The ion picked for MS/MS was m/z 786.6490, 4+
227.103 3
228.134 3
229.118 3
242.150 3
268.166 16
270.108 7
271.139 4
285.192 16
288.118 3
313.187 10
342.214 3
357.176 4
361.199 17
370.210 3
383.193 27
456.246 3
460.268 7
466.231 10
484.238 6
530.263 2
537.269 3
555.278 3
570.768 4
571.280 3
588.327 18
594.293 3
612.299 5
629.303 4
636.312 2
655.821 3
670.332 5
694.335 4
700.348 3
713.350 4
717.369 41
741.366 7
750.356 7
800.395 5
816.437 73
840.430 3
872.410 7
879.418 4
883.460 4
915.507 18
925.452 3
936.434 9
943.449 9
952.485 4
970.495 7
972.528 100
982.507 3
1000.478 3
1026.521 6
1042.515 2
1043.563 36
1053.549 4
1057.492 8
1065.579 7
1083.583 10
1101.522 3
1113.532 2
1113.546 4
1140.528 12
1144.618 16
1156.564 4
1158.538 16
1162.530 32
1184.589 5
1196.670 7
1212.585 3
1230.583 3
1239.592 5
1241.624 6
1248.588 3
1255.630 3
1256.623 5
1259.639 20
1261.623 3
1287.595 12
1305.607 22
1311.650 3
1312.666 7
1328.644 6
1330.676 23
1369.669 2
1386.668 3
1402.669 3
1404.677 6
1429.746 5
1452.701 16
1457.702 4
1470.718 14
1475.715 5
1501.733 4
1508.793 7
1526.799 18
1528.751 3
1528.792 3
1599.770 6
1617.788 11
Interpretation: AAAVGGFTAVHAMANTFPVADTAGVVEQVWR (99%)
PTMs: none
Formula: C141H215N39O41S
Calculated monoisotopic mass: 3142.5658 Da
Explained intensity: 64%
Backbone bonds with an ion: 21 of 30
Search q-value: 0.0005
Observed mass: 3142.567 Da
Annotation:
* 361.199 = y2 +WR
* 460.268 = y3 +V
* 588.327 = y4 +Q
* 717.369 = y5 +E
* 816.437 = y6 +V
* 915.507 = y7 +V
* 972.528 = y8 +G
* 1043.563 = y9 +A
* 1144.618 = y10 +T
* 1259.639 = y11 +D
* 1330.676 = y12 +A
* 1429.746 = y13 +V
* 1526.799 = y14 +P
* 313.187 = b4
* 370.210 = b5 +G
* 982.507 = b11
* 1053.549 = b12 +A
* 1184.589 = b13 +M
* 1255.630 = b14 +A
* 1369.669 = b15 +N
* 1470.718 = b16 +T
* 1617.788 = b17 +F
* 700.348 = y5-NH3
* 1241.624 = y11-H2O
* 1312.666 = y12-H2O
* 1508.793 = y14-H2O
* 1452.701 = b16-H2O
* 1599.770 = b17-H2O
* 800.395 = b17-H2O++
* 285.192 = a4
* 342.214 = a5
* 228.134 = internal-QV
* 229.118 = internal-VE
* 242.150 = internal-AAV
* 268.166 = internal-PVA
* 270.108 = internal-ADT-H2O
* 288.118 = internal-ADT
* 357.176 = internal-VEQ
* 383.193 = internal-PVAD
* 456.246 = internal-VVEQ
* 484.238 = internal-PVADT
* 555.278 = internal-PVADTA

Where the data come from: Sampled organism(s): Streptomyces rimosus subsp. rimosus. The sample: material: cells. Digestion enzyme: trypsin. The instrument used was Q Exactive HF. Charge deconvolution was applied to those fragments whose charge was readable.